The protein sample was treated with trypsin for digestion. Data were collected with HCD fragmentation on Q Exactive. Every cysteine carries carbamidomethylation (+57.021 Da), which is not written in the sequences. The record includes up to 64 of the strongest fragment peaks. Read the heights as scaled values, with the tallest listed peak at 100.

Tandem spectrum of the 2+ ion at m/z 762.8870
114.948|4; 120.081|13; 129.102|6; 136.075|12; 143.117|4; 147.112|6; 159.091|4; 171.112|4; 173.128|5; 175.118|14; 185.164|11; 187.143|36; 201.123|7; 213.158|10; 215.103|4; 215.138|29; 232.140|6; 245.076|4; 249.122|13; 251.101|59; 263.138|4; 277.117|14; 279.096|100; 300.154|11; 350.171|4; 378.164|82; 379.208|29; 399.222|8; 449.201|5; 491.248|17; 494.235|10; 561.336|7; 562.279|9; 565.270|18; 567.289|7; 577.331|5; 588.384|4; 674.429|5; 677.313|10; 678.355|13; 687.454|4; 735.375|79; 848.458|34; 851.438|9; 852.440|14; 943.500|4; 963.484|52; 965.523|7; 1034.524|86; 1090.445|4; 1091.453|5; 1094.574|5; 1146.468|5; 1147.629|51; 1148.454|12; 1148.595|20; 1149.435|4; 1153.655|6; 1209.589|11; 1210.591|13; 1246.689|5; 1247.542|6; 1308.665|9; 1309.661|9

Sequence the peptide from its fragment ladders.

The precursor appears at m/z 762.8870 with charge 2+; its neutral mass is 1523.759 Da.

From a start of water plus a proton (19.018), the y ions read from the C-terminal end:
y1 175.118: +156.100 = R
y2 232.140: +57.022 = G
y3 379.208: +147.068 = F
y4 494.235: +115.027 = D
y5 565.270: +71.035 = A
y6 678.355: +113.085 = L/I
y7 735.375: +57.020 = G
y8 848.458: +113.083 = L/I
y9 963.484: +115.026 = D
y10 1034.524: +71.040 = A
MH+ - last y ion: 490.24 = unidentified residues

b ions: N-terminus first, starting mass one proton (1.007):
b2 279.096: +278.089 = tentatively D + Y, or M + M(+15.99), order unknown
b3 378.164: +99.068 = V
b4 491.248: +113.084 = L/I
b 677.313: +186.065 = tentatively W, or A + D, or E + G, order unknown

Putting the steps together: [278.089]VLADLGLADFGR. This is not a full sequence. Any L could be I.

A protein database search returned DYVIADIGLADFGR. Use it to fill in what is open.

The gap of 278.089 is DY, calculated 278.090.
Calculated mass 1523.762 Da; observed 1523.759 Da.

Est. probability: 0.99
Peaks accounted for:
175.118  y1+
232.140  y2+
379.208  y3+
494.235  y4+
565.270  y5+
678.355  y6+
735.375  y7+
848.458  y8+
963.484  y9+
1034.524  y10+
279.096  b2+
378.164  b3+
491.248  b4+
677.313  b6+
251.101  a2+
350.171  a3+
143.117  int. IG-CO
171.112  int. IG
185.164  int. VI-CO
213.158  int. VI
263.138  int. YV
300.154  int. IAD
399.222  int. VIAD
120.081  imm(F)
136.075  imm(Y)